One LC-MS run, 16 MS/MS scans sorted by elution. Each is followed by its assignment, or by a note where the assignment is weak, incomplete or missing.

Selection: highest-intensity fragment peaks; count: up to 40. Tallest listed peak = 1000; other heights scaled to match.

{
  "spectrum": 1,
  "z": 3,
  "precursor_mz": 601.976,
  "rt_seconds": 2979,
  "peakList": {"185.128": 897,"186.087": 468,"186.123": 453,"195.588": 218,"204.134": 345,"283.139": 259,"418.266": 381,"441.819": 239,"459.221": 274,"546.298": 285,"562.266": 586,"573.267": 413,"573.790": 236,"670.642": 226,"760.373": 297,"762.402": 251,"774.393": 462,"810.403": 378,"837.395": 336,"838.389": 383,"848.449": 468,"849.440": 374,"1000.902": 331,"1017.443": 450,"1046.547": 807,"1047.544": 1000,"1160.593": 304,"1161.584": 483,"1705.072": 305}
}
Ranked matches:
1. LATGDGKNPTSTN(deam)QTLGK (confidence 0.45)
2. LATGDGKNPTSTNQ(deam)TLGK (confidence 0.30)
3. LATGDGKN(deam)PTSTNQTLGK (confidence 0.10)
The fragments leave the site open.
Organism: Chlorobaculum tepidum
Ions assigned, taking the likeliest candidate:
m/z 185.128: b2
m/z 186.123: y2-H2O
m/z 204.134: y2
m/z 418.266: y4
m/z 762.402: y7
m/z 810.403: y16++
m/z 837.395: b9-NH3
m/z 849.440: y8
m/z 1047.544: y10
m/z 1161.584: y11

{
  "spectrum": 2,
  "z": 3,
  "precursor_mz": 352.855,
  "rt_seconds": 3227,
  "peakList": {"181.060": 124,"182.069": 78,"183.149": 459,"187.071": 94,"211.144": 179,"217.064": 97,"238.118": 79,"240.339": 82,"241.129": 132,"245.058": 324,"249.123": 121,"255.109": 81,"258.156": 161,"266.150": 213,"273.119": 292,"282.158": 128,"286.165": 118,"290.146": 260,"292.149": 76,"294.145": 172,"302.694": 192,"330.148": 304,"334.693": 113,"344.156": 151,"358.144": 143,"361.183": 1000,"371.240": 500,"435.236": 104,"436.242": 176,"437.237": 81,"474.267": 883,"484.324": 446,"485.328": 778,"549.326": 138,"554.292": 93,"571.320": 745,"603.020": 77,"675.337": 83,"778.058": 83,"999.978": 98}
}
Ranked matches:
1. M(ox)N(-nh3)LKPLADR (confidence 0.75)
Ions assigned:
m/z 181.060: b2-CH4SO
m/z 183.149: PL-CO internal
m/z 187.071: AD internal
m/z 211.144: PL internal
m/z 217.064: a2
m/z 245.058: b2
m/z 273.119: y2-NH3
m/z 286.165: y5++
m/z 290.146: y2
m/z 292.149: b5++
m/z 294.145: b3-CH4SO
m/z 330.148: a3
m/z 344.156: y3-NH3
m/z 358.144: b3
m/z 361.183: y3
m/z 474.267: y4
m/z 554.292: y5-NH3
m/z 571.320: y5

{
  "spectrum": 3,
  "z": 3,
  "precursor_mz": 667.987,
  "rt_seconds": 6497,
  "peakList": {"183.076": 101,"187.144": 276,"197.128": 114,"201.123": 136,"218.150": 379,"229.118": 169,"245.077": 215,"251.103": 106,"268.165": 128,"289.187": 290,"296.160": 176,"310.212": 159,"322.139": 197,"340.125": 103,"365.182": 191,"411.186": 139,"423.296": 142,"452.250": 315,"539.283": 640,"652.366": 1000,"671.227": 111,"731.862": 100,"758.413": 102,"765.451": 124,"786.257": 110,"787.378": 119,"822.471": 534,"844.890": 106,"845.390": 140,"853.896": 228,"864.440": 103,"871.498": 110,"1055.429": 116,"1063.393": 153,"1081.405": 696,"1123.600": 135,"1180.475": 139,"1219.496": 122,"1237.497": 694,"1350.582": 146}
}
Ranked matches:
1. (pyro)-EALDESDHSDVGILSYAAK (confidence 0.60)
Ions assigned:
m/z 183.076: b2
m/z 201.123: y2-NH3
m/z 218.150: y2
m/z 229.118: LD internal
m/z 245.077: DE internal
m/z 251.103: SY internal
m/z 268.165: a3
m/z 289.187: y3
m/z 296.160: b3
m/z 322.139: SYA internal
m/z 340.125: SDH internal
m/z 411.186: b4
m/z 452.250: y4
m/z 539.283: y5
m/z 652.366: y6
m/z 731.862: y14++
m/z 765.451: y7
m/z 787.378: y15-H2O++
m/z 822.471: y8
m/z 844.890: y16-H2O++
m/z 845.390: y16-NH3++
m/z 853.896: y16++
m/z 1063.393: b10-H2O
m/z 1081.405: b10
m/z 1123.600: y11
m/z 1180.475: b11
m/z 1219.496: b12-H2O
m/z 1237.497: b12
m/z 1350.582: b13

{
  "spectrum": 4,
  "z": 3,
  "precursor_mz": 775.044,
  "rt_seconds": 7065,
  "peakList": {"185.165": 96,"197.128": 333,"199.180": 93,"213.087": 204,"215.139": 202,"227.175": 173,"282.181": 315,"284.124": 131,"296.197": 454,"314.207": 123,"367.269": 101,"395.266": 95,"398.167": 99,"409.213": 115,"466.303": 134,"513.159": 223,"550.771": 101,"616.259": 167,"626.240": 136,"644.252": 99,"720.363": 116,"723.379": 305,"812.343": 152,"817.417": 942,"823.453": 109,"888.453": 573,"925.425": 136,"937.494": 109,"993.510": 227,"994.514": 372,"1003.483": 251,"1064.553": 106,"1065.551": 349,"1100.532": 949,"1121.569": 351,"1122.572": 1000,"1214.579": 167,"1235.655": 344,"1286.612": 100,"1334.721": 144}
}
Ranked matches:
1. EGGDN(deam)GIPAIIANPDAPTSQAASR (confidence 0.80)
Ions assigned:
m/z 282.181: IPA internal
m/z 284.124: PDA internal
m/z 395.266: IPAI internal
m/z 398.167: ANPD internal
m/z 409.213: y8++
m/z 466.303: PAIIA internal
m/z 513.159: b6-H2O
m/z 550.771: y11++
m/z 616.259: a7
m/z 626.240: b7-H2O
m/z 644.252: b7
m/z 720.363: y7
m/z 812.343: b9
m/z 817.417: y8
m/z 888.453: y9
m/z 925.425: b10
m/z 1003.483: y10
m/z 1100.532: y11
m/z 1214.579: y12

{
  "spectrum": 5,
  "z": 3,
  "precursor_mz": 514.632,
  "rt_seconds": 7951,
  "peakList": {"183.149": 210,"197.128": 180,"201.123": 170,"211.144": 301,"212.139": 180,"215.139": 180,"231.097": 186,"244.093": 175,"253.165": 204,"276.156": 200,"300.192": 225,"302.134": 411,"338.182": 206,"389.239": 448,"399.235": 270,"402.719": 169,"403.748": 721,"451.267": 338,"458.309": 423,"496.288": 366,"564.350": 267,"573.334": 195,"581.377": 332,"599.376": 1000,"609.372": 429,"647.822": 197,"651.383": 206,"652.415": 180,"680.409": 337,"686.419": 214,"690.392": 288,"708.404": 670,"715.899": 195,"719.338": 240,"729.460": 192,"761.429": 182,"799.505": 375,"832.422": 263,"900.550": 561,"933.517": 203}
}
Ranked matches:
1. LREPLAT(-h2o)AGSLLYR (confidence 0.70)
Ions assigned:
m/z 253.165: b2-NH3
m/z 338.182: y2
m/z 399.235: b3
m/z 451.267: y3
m/z 496.288: b4
m/z 564.350: y4
m/z 581.377: a5
m/z 609.372: b5
m/z 651.383: y5
m/z 652.415: a6
m/z 680.409: b6
m/z 690.392: y6-H2O
m/z 708.404: y6
m/z 761.429: y7-H2O
m/z 933.517: y9

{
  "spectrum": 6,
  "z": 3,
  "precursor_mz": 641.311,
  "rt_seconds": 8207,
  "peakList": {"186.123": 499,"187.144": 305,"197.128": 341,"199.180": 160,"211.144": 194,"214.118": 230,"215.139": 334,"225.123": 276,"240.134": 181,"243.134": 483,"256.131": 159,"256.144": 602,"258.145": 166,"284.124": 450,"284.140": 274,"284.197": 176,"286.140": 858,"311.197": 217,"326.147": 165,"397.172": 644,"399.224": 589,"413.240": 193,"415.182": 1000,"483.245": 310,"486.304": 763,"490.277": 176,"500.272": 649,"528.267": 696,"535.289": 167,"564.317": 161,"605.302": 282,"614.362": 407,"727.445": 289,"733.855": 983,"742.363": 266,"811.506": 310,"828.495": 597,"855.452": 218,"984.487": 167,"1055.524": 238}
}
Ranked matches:
1. TAPWPANEAELHDLW(ox)R (confidence 0.40)
Ions assigned:
m/z 490.277: y3
m/z 528.267: y8++
m/z 605.302: y4
m/z 733.855: y12++
m/z 742.363: y5
m/z 855.452: y6
m/z 984.487: y7
m/z 1055.524: y8

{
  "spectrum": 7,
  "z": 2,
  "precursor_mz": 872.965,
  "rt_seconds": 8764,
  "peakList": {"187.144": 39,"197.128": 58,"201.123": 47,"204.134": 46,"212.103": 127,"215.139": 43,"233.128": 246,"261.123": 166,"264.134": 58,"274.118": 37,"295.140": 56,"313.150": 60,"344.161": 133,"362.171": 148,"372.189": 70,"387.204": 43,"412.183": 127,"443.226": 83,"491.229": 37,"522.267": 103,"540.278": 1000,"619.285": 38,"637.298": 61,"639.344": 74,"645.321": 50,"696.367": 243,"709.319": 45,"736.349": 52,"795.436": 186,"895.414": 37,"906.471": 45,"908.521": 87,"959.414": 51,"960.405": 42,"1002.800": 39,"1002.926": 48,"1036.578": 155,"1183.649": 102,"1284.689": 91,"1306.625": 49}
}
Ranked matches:
1. VTPYTFGALVGVPAGN(-nh3)AK (confidence 0.70)
Ions assigned:
m/z 197.128: VP internal
m/z 201.123: b2
m/z 233.128: PY-CO internal
m/z 261.123: PY internal
m/z 344.161: TPY-H2O internal
m/z 362.171: TPY internal
m/z 372.189: y4
m/z 443.226: y5
m/z 540.278: y6
m/z 637.298: PYTFGA internal
m/z 639.344: y7
m/z 696.367: y8
m/z 795.436: y9
m/z 908.521: y10
m/z 1036.578: y12
m/z 1183.649: y13
m/z 1284.689: y14

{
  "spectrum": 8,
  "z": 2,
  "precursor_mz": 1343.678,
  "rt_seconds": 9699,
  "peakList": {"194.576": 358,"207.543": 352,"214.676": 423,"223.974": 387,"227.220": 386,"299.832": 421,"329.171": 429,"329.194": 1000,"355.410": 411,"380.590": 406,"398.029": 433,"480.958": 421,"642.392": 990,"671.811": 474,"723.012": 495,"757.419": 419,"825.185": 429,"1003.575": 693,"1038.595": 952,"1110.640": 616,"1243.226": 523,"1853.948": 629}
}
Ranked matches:
1. VADAESLFAQNAETEAPALDLSLPGR at M+1 (confidence 0.55)
Ions assigned:
m/z 329.194: y3
m/z 642.392: y6
m/z 757.419: y7
m/z 1038.595: y10

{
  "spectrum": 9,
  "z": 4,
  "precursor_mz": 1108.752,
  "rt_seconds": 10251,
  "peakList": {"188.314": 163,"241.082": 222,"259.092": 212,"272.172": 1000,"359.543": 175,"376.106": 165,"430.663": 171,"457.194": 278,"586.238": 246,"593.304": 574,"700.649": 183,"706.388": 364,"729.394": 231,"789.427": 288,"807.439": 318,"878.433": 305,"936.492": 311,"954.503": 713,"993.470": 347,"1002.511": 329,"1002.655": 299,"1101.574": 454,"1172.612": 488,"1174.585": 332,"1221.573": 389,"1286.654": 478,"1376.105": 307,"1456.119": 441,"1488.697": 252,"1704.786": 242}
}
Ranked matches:
1. IINDHITFFANFSPTEEEFSEEEYKQLDDEFESM(ox)RK at M+1 (confidence 0.85)
Matched intensity: 62% | Bonds covered: 9 of 35 | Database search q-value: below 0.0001 | Organism: Chlorobaculum tepidum
Ions assigned:
m/z 241.082: EE-H2O internal
m/z 259.092: EE internal
m/z 457.194: PTEE internal
m/z 586.238: PTEEE internal
m/z 593.304: b5
m/z 706.388: b6
m/z 789.427: b7-H2O
m/z 807.439: b7
m/z 878.433: y7-CH4SO
m/z 936.492: b8-H2O
m/z 954.503: b8
m/z 1101.574: b9
m/z 1172.612: b10
m/z 1221.573: y10-CH4SO
m/z 1286.654: b11
m/z 1456.119: y23++
m/z 1704.786: y13

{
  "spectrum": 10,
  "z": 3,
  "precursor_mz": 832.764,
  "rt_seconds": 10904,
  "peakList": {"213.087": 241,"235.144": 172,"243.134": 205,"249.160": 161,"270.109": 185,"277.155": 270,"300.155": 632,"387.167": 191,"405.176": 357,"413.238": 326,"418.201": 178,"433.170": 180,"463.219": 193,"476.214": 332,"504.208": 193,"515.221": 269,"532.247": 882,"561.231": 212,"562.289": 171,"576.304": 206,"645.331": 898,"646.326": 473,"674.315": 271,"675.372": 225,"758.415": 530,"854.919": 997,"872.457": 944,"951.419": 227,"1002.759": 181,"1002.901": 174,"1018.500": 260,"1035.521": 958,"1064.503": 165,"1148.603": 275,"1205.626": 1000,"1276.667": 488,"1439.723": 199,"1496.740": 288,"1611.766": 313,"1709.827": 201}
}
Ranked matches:
1. GLELYVIPN(deam)GYAGLYNLLNQDR (confidence 0.90)
Matched intensity: 79% | Bonds covered: 17 of 21 | Organism: Chlorobaculum tepidum
Ions assigned:
m/z 213.087: PN(deam) internal
m/z 243.134: LE internal
m/z 249.160: LY-CO internal
m/z 270.109: PN(deam)G internal
m/z 277.155: LY internal
m/z 300.155: b3
m/z 413.238: b4
m/z 418.201: y3
m/z 433.170: PN(deam)GY internal
m/z 504.208: PN(deam)GYA internal
m/z 515.221: y4-NH3
m/z 532.247: y4
m/z 561.231: PN(deam)GYAG internal
m/z 576.304: b5
m/z 645.331: y5
m/z 675.372: b6
m/z 758.415: y6
m/z 854.919: y15++
m/z 872.457: y7
m/z 1018.500: y8-NH3
m/z 1035.521: y8
m/z 1148.603: y9
m/z 1205.626: y10
m/z 1276.667: y11
m/z 1439.723: y12
m/z 1496.740: y13
m/z 1611.766: y14

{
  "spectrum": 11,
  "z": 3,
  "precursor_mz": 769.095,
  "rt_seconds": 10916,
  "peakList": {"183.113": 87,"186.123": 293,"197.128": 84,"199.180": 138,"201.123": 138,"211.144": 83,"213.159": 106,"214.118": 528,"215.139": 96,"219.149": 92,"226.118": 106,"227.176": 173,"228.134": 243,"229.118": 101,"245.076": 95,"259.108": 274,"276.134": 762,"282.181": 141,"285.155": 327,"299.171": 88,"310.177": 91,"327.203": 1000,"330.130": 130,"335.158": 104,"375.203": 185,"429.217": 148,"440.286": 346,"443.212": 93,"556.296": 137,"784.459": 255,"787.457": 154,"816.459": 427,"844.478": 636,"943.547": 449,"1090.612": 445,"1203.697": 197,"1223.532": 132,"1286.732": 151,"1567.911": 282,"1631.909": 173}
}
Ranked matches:
1. FQVQGIPALM(ox)LFVGGQLKWR at M+1 (confidence 0.90)
Matched intensity: 59% | Bonds covered: 8 of 19 | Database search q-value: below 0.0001 | Organism: Chlorobaculum tepidum
Ions assigned:
m/z 214.118: VGG internal
m/z 259.108: b2-NH3
m/z 276.134: b2
m/z 282.181: IPA internal
m/z 285.155: VQG internal
m/z 299.171: QGI internal
m/z 375.203: b3
m/z 429.217: PALM(ox) internal
m/z 784.459: y14-CH4SO++
m/z 787.457: y6
m/z 816.459: y14++
m/z 844.478: y7
m/z 943.547: y8
m/z 1090.612: y9
m/z 1203.697: y10
m/z 1286.732: y11-CH4SO
m/z 1567.911: y14-CH4SO
m/z 1631.909: y14

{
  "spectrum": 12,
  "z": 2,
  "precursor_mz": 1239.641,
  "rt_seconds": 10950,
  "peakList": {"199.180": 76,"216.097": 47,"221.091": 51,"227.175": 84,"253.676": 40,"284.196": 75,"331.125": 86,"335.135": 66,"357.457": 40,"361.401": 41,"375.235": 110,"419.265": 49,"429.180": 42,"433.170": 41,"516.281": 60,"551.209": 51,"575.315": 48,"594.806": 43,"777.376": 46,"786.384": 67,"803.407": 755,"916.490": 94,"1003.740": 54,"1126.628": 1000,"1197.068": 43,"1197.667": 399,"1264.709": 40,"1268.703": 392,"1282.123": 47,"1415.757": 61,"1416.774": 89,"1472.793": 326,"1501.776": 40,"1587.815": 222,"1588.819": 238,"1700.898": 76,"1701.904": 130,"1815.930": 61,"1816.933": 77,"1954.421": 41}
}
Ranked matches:
1. LLGYNTDIDGFAAPLLPMAESIR at M+1 (confidence 0.99)
Matched intensity: 85% | Bonds covered: 13 of 22 | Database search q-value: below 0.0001 | Organism: Chlorobaculum tepidum
Ions assigned:
m/z 199.180: a2
m/z 216.097: NT internal
m/z 221.091: GY internal
m/z 227.175: b2
m/z 284.196: b3
m/z 331.125: NTD internal
m/z 335.135: GYN internal
m/z 375.235: y3
m/z 429.180: PMAE internal
m/z 575.315: y5
m/z 777.376: b7
m/z 786.384: y7-NH3
m/z 803.407: y7
m/z 916.490: y8
m/z 1126.628: y10
m/z 1197.667: y11
m/z 1268.703: y12
m/z 1472.793: y14
m/z 1587.815: y15
m/z 1588.819: y15 13C
m/z 1700.898: y16
m/z 1701.904: y16 13C
m/z 1815.930: y17
m/z 1816.933: y17 13C

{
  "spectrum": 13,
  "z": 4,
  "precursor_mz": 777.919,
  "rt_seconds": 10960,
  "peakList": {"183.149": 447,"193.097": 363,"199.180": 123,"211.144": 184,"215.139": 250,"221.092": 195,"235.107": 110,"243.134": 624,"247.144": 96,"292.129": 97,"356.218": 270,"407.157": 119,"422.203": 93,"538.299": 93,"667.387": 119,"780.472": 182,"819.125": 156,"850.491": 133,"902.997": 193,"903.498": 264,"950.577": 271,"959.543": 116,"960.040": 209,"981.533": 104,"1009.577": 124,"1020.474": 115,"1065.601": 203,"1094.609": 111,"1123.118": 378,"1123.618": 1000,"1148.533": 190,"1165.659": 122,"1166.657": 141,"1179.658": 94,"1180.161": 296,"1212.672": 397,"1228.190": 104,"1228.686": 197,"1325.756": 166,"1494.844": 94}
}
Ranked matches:
1. GYADFVPLGGNVIPLRGTDAIMWTIKFR at M+1 (confidence 0.90)
Matched intensity: 53% | Bonds covered: 12 of 27 | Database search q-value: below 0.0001 | Organism: Chlorobaculum tepidum
Ions assigned:
m/z 193.097: a2
m/z 221.092: b2
m/z 292.129: b3
m/z 407.157: b4
m/z 538.299: PLGGNV internal
m/z 819.125: y22+++
m/z 850.491: y6
m/z 902.997: y15++
m/z 903.498: y15++ 13C
m/z 959.543: y16++
m/z 960.040: y16++ 13C
m/z 981.533: y7
m/z 1094.609: y8
m/z 1123.118: y20++
m/z 1123.618: y20++ 13C
m/z 1165.659: y9
m/z 1166.657: y9 13C
m/z 1179.658: y21++
m/z 1180.161: y21++ 13C
m/z 1228.190: y22++
m/z 1228.686: y22++ 13C

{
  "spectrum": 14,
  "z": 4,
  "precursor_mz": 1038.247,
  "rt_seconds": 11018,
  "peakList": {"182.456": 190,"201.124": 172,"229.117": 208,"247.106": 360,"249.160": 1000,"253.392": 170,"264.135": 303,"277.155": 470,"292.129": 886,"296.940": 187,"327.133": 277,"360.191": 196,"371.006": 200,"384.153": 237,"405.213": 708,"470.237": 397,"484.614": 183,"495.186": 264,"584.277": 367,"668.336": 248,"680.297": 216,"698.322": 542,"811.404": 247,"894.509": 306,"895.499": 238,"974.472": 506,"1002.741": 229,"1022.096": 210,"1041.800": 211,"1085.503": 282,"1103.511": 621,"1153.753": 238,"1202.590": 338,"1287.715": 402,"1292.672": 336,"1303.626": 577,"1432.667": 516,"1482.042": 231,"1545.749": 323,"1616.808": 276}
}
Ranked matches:
1. LYQYYGAPDADRIIIM(ox)MGSGAETALETVEYLNNHGEK at M+1 (confidence 0.45)
2. LYQYYGAPDADRIIIMM(ox)GSGAETALETVEYLNNHGEK at M+1 (confidence 0.45)
The fragments leave the site open.
Organism: Chlorobaculum tepidum
Ions assigned, taking the likeliest candidate:
m/z 201.124: TV internal
m/z 229.117: VE internal
m/z 249.160: a2
m/z 264.135: YQ-CO internal
m/z 277.155: b2
m/z 292.129: YQ internal
m/z 327.133: YY internal
m/z 384.153: YYG internal
m/z 405.213: b3
m/z 470.237: y4
m/z 584.277: y5
m/z 668.336: PDADRI internal
m/z 698.322: y6
m/z 811.404: y7
m/z 974.472: y8
m/z 1085.503: y9-H2O
m/z 1103.511: y9
m/z 1202.590: y10
m/z 1303.626: y11
m/z 1432.667: y12
m/z 1545.749: y13
m/z 1616.808: y14

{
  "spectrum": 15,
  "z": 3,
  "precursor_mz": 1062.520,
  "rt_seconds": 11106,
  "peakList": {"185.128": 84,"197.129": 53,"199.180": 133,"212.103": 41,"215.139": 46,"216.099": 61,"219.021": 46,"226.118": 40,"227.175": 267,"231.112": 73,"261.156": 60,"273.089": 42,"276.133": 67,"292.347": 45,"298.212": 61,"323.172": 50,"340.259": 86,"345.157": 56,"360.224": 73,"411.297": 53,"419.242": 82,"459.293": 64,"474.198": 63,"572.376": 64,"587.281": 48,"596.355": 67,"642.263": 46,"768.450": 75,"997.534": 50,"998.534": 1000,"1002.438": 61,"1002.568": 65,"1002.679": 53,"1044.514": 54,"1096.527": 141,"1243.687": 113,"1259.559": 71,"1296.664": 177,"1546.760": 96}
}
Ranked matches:
1. QFSQLEIFPPENHASYPYFEILDIMR at M+1 (confidence 0.60)
Ions assigned:
m/z 276.133: b2
m/z 345.157: b3-H2O
m/z 419.242: y3
m/z 474.198: b4-NH3
m/z 587.281: b5-NH3
m/z 1096.527: y18++
m/z 1296.664: y10
m/z 1546.760: y12

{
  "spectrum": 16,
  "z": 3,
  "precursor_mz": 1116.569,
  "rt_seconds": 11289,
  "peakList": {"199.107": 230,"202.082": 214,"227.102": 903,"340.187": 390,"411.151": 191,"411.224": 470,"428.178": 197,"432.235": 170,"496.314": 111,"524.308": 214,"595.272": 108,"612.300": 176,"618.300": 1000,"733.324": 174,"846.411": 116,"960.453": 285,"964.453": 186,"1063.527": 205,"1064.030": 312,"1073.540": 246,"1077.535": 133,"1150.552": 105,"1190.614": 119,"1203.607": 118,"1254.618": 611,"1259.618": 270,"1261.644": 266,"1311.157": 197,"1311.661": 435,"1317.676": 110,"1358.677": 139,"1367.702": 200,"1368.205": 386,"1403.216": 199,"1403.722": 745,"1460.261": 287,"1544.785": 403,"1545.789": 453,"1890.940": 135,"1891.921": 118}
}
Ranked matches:
1. SNPEIAIIPVADRYFDSVVWLNIDGEAWR at M+2 (confidence 0.99)
Matched intensity: 85% | Bonds covered: 16 of 28 | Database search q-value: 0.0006 | Organism: Chlorobaculum tepidum
Ions assigned:
m/z 199.107: PE-CO internal
m/z 202.082: b2
m/z 227.102: PE internal
m/z 340.187: PEI internal
m/z 411.151: b4-NH3
m/z 411.224: PEIA internal
m/z 428.178: b4
m/z 432.235: y3
m/z 524.308: PEIAI internal
m/z 595.272: b6-NH3
m/z 612.300: b6
m/z 618.300: y5
m/z 733.324: y6
m/z 846.411: y7
m/z 960.453: y8
m/z 1063.527: y17++
m/z 1064.030: y17++ 13C
m/z 1073.540: y9
m/z 1254.618: y21++
m/z 1259.618: y10
m/z 1311.157: y22++
m/z 1311.661: y22++ 13C
m/z 1358.677: y11
m/z 1367.702: y23++
m/z 1368.205: y23++ 13C
m/z 1403.216: y24++
m/z 1403.722: y24++ 13C
m/z 1544.785: y13
m/z 1545.789: y13 13C

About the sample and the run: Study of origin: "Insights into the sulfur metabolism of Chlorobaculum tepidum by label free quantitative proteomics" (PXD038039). Derived from Chlorobaculum tepidum TLS. Proteolysis: trypsin. Tandem mass spectra were obtained by HCD.